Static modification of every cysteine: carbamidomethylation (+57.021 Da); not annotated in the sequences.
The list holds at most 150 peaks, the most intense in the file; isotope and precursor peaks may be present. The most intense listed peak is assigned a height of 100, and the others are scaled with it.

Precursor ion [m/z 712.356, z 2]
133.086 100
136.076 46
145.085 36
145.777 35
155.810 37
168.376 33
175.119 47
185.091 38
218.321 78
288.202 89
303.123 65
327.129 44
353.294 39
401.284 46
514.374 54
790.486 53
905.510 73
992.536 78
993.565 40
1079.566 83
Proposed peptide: ESQSSDFELIIR
Confidence in the match: very high, 99%
Other candidates: nothing close
Modified residues: none
Elemental formula: C61H98N16O23
Monoisotopic mass: 1422.6991 Da
Cleavages seen: 8 of 11
Protein: VosA (A5HNE8)
Protein positions: 14-25
Residues whose order the peaks leave open: E1-Q3, F7-E8
Interpreted peaks:
| m/z | ion |
|---|---|
| 175.12 | y1 |
| 288.20 | y2 |
| 327.13 | b3-H2O |
| 401.28 | y3 |
| 514.37 | y4 |
| 790.49 | y6 |
| 905.51 | y7 |
| 992.54 | y8 |
| 1079.57 | y9 |

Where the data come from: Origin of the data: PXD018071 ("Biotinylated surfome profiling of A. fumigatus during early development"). The material is from Aspergillus fumigatus CEA10. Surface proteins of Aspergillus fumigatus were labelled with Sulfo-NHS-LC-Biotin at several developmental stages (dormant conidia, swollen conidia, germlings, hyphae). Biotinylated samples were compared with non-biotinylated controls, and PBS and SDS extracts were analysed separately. Experimental condition: strain: CEA10; extract: SDS buffer extract. Digestion of the proteins employed trypsin. Note that the instrument was Q Exactive HF.